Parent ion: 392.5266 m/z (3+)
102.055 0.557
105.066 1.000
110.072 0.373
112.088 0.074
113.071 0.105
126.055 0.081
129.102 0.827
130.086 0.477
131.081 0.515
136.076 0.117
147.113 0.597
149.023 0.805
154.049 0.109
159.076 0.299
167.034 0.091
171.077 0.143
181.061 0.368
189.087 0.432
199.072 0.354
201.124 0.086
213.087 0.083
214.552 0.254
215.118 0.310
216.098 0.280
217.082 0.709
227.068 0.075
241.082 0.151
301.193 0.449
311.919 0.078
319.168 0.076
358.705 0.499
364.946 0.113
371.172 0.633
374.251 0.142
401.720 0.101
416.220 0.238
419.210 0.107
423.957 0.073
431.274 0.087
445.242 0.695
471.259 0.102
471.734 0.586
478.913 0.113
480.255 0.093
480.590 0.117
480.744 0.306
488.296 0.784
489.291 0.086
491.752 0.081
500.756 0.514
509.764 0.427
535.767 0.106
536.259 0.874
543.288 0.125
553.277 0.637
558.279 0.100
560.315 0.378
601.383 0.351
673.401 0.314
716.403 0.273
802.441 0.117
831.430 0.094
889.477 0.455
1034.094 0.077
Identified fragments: [(147.113, "y1+ +K"), (374.251, "y3+ +RA"), (488.296, "y4+ +N"), (601.383, "y5+ +L"), (301.193, "y5++"), (716.403, "y6+ +D"), (358.705, "y6++"), (831.430, "y7+ +D"), (416.220, "y7++"), (480.744, "y8++ +E"), (216.098, "b2+ +SQ"), (129.102, "y1-H2O+"), (130.086, "y1-NH3+"), (201.124, "y2-NH3+"), (471.734, "y8-H2O++"), (535.767, "y9-H2O++"), (536.259, "y9-NH3++"), (199.072, "b2-NH3+"), (102.055, "imm E"), (112.088, "imm R-NH3")]
Putative IDs:
1. SQEDDLNRAK	99%
Modifications: none
Cleavages seen: 7 of 9
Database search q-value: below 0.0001
From protein: Epidermal growth factor receptor substrate 15-like 1 (Eps15l1, Q60902)
Position in protein: 491-500
Species: Mus musculus
Precursor neutral mass: 1174.558 Da

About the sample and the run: Organism: Mus musculus. Conditions of this sample: strain: C57BL/10J; extract: SDS lysate, MED FASP LysC and trypsin digest. Cleaved with trypsin. Instrument used: Q Exactive HF. Fragmentation used: HCD.